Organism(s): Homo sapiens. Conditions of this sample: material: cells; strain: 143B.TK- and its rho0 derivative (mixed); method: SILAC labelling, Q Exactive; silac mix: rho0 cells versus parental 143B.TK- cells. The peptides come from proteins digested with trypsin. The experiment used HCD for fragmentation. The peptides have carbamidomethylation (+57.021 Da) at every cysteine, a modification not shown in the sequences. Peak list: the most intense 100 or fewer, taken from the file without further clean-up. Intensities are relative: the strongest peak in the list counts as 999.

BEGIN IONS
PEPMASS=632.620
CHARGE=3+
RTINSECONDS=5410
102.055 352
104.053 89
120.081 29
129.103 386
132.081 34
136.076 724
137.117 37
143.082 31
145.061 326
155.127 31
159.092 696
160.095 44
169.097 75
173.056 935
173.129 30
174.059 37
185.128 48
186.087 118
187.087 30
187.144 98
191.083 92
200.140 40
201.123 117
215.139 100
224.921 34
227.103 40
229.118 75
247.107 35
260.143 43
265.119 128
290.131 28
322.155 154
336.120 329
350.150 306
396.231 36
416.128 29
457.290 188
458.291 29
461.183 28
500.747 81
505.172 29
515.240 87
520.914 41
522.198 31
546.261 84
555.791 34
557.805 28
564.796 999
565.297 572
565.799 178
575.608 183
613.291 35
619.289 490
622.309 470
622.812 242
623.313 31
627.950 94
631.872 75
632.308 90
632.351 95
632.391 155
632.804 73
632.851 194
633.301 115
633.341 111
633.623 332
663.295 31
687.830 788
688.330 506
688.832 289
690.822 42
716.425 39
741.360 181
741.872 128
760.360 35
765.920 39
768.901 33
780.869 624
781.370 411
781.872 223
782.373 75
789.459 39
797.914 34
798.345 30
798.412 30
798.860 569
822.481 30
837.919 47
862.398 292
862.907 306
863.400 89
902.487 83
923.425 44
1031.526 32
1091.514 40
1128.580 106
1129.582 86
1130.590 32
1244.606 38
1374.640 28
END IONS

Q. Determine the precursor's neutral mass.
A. 1894.838 Da, i.e. (m/z − 1.00728) × 3.

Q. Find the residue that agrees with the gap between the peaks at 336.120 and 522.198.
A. Taking the difference yields 186.078, in agreement with tryptophan (W), residue mass 186.079.

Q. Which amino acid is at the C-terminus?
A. Lysine, i.e. K.

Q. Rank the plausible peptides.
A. {"(carb)-EYWMDPEGEMKPGRK": 0.99}

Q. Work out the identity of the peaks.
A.
m/z 102.055: imm(E)
m/z 104.053: imm(M)
m/z 129.103: y1-H2O
m/z 136.076: imm(Y)
m/z 145.061: a1
m/z 159.092: imm(W)
m/z 160.095: imm(W) isotope
m/z 173.056: b1
m/z 174.059: b1 isotope
m/z 227.103: internal-PE
m/z 260.143: internal-MK
m/z 322.155: internal-YW-CO
m/z 336.120: b2
m/z 350.150: internal-YW
m/z 457.290: y4
m/z 458.291: y4 isotope
m/z 520.914: y13^3+
m/z 522.198: b3
m/z 555.791: y10-H2O^2+
m/z 564.796: y10^2+
m/z 565.297: y10^2+ isotope
m/z 565.799: y10^2+ 2nd isotope
m/z 622.309: y11^2+
m/z 622.812: y11^2+ isotope
m/z 623.313: y11^2+ 2nd isotope
m/z 687.830: y12^2+
m/z 688.330: y12^2+ isotope
m/z 688.832: y12^2+ 2nd isotope
m/z 716.425: y6
m/z 780.869: y13^2+
m/z 781.370: y13^2+ isotope
m/z 781.872: y13^2+ 2nd isotope
m/z 782.373: y13^2+ 3rd isotope
m/z 862.398: y14^2+
m/z 862.907: y14^2+ isotope
m/z 902.487: y8
m/z 1031.526: y9
m/z 1128.580: y10
m/z 1129.582: y10 isotope
m/z 1130.590: y10 2nd isotope
m/z 1374.640: y12